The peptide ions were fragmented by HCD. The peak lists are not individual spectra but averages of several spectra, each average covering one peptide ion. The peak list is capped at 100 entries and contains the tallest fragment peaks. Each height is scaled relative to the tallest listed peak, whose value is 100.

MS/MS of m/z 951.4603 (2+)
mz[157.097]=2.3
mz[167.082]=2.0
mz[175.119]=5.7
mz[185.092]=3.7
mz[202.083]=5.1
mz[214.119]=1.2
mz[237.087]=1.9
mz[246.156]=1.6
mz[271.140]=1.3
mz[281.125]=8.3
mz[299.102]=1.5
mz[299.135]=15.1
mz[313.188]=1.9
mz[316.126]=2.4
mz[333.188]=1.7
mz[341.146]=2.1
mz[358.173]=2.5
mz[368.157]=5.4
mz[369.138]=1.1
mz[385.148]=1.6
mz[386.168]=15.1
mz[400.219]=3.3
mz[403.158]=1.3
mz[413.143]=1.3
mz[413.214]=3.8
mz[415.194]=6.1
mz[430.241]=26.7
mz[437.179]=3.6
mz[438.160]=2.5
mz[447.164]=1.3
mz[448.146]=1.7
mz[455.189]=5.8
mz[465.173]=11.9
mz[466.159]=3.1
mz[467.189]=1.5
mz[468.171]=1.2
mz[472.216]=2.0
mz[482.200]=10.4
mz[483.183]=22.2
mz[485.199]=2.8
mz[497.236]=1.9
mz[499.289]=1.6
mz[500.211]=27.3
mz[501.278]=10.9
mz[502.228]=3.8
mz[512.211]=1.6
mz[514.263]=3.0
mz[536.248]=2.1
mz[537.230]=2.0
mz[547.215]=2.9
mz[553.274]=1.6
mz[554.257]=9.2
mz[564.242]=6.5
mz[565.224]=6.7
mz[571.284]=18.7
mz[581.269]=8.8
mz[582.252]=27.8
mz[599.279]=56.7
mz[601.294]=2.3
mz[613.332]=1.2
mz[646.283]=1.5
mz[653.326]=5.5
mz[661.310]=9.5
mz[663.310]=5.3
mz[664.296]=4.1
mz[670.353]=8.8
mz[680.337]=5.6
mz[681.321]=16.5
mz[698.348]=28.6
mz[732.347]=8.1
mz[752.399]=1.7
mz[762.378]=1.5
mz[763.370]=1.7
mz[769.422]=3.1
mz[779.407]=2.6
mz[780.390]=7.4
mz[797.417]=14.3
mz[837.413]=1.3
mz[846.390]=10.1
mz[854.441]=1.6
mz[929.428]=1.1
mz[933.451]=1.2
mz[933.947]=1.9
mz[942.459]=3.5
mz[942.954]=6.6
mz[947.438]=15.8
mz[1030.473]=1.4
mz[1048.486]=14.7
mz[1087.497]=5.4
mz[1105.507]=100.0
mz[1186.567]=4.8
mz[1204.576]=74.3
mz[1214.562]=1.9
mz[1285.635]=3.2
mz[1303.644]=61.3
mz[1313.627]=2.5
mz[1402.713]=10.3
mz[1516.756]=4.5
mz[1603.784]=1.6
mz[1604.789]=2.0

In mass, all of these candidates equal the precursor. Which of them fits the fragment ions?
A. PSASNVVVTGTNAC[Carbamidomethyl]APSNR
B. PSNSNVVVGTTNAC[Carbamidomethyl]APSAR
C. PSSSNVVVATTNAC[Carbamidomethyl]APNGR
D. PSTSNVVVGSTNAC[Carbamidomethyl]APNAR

B

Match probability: 99%
Peaks accounted for:
- 175.119: y1
- 246.156: y2
- 333.188: y3
- 430.241: y4
- 501.278: y5
- 661.310: y6
- 732.347: y7
- 846.390: y8
- 947.438: y9
- 1048.486: y10
- 1105.507: y11
- 1204.576: y12
- 1303.644: y13
- 1402.713: y14
- 1516.756: y15
- 1603.784: y16
- 185.092: b2
- 299.135: b3
- 386.168: b4
- 500.211: b5
- 599.279: b6
- 698.348: b7
- 797.417: b8
- 854.441: b9
- 413.214: y4-NH3
- 929.428: y9-H2O
- 1030.473: y10-H2O
- 1087.497: y11-H2O
- 1186.567: y12-H2O
- 1285.635: y13-H2O
- 167.082: b2-H2O
- 281.125: b3-H2O
- 368.157: b4-H2O
- 369.138: b4-NH3
- 482.200: b5-H2O
- 483.183: b5-NH3
- 581.269: b6-H2O
- 582.252: b6-NH3
- 680.337: b7-H2O
- 681.321: b7-NH3
- 779.407: b8-H2O
- 780.390: b8-NH3
- 837.413: b9-NH3
- 157.097: a2
- 271.140: a3
- 358.173: a4
- 472.216: a5
- 571.284: a6
- 670.353: a7
- 769.422: a8
- 942.459: prec-H2O++
- 942.954: prec-NH3++
- 202.083: SN internal
- 214.119: NV internal
- 313.188: NVV internal
- 316.126: NSN internal
- 400.219: SNVV internal
- 403.158: SNSN internal
- 415.194: NSNV internal
- 447.164: TNAC[Carbamidomethyl] internal
- 1604.789: y16 13C